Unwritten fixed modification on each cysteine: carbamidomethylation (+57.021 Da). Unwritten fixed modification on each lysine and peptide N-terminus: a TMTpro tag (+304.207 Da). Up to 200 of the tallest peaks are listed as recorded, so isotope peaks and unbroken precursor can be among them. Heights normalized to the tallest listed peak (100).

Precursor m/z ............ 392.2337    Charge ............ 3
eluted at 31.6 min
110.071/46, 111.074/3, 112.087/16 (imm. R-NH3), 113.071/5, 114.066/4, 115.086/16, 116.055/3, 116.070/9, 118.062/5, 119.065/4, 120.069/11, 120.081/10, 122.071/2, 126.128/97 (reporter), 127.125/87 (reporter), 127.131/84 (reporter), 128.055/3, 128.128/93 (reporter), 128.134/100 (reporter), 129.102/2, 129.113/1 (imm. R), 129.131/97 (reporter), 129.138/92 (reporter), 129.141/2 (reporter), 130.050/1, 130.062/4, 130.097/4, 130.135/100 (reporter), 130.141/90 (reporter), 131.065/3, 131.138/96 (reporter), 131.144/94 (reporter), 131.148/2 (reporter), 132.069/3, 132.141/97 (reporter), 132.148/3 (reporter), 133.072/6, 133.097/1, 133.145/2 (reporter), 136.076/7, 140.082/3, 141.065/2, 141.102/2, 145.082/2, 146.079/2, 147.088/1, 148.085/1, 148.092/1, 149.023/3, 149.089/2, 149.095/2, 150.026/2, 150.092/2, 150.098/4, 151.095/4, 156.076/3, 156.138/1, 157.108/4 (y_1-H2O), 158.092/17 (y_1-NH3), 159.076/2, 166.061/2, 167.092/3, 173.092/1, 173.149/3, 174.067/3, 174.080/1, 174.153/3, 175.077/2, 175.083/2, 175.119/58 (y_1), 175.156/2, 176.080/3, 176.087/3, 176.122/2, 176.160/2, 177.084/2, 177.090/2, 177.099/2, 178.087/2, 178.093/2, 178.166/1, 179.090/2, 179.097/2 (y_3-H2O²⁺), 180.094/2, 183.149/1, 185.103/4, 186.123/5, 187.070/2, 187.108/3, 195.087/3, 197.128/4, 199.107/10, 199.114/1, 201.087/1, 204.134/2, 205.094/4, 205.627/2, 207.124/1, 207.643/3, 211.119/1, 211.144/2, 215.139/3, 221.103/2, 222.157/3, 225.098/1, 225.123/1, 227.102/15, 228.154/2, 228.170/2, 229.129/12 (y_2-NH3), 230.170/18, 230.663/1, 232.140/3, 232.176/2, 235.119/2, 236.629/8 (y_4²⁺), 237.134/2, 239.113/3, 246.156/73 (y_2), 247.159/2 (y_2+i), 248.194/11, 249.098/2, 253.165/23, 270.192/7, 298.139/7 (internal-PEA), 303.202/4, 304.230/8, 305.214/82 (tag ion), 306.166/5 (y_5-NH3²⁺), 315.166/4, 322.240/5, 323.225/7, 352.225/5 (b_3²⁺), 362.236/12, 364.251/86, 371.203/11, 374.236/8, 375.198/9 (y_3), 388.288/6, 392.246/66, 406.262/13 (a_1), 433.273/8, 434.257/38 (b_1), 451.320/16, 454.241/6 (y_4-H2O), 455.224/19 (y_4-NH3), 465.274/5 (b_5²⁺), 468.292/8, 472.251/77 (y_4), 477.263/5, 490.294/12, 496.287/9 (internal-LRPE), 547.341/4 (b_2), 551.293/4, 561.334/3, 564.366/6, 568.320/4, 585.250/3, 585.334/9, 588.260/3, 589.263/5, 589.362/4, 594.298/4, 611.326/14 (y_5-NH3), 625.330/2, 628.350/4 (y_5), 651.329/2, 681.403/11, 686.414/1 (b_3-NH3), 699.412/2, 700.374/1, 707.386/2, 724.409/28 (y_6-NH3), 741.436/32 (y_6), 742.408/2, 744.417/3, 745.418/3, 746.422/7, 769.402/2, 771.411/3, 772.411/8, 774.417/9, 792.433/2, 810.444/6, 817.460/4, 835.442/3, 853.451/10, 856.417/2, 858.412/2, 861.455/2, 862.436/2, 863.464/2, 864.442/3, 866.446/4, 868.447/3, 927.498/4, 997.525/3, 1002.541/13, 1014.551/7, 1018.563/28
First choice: ELRPEAR, almost certain, 99%
Calculated mass: 1173.6791 Da | Precursor error: +0.2 ppm | Bond coverage: 6 of 6 | Observed mass: 1173.679 Da

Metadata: The sample was obtained from Mus musculus. The digest was prepared with trypsin. Instrument of acquisition: Orbitrap Fusion Lumos.